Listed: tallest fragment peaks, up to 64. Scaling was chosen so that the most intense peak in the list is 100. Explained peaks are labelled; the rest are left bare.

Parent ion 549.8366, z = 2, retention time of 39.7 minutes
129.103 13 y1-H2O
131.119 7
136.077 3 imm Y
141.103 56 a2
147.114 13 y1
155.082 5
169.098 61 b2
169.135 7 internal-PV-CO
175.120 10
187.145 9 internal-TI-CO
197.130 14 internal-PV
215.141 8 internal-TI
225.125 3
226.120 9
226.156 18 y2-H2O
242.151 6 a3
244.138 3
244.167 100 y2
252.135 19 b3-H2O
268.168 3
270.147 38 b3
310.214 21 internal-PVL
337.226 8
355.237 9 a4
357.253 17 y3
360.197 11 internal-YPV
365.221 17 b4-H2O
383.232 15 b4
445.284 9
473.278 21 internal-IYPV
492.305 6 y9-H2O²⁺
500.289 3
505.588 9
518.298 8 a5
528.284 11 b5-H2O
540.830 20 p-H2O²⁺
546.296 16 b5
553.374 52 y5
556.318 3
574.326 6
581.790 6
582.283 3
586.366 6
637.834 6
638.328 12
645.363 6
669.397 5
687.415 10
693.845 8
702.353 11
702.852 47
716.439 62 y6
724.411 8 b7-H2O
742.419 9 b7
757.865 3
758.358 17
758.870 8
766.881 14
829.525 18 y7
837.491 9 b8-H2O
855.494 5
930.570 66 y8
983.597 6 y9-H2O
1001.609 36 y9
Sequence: PATIYPVLPK
Estimated probability: 99%
PTMs: none
Molecular formula: C54H87N11O13
Precursor mass error: +9.2 ppm
Explained intensity: 77%
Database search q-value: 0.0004
Measured neutral mass: 1097.659 Da
Cleavage: one end was not made by the enzyme
Order not shown by the fragments: P6-V7

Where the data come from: Precursors were fragmented using HCD; instrument: Orbitrap Fusion ETD. No biological sample was used; the peptides were synthesised.